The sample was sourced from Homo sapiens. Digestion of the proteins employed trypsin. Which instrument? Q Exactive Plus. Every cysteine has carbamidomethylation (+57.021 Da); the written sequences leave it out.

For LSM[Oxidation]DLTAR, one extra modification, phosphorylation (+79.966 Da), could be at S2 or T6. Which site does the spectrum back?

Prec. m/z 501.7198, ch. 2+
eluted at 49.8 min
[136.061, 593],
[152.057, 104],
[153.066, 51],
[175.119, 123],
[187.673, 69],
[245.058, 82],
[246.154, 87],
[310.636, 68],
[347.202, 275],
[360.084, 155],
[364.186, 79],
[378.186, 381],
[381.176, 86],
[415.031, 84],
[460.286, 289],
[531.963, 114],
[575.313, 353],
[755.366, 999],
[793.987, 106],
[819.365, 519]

The modification lies on S2, hence LS[Phospho]M[Oxidation]DLTAR. The evidence from y3 at 347.202, y4 at 460.286 and y5 at 575.313 fits S2 and not T6.

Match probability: 0.99
Peak identities: {"y1": 175.12, "y2": 246.15, "y3": 347.20, "y4": 460.29, "y5": 575.31}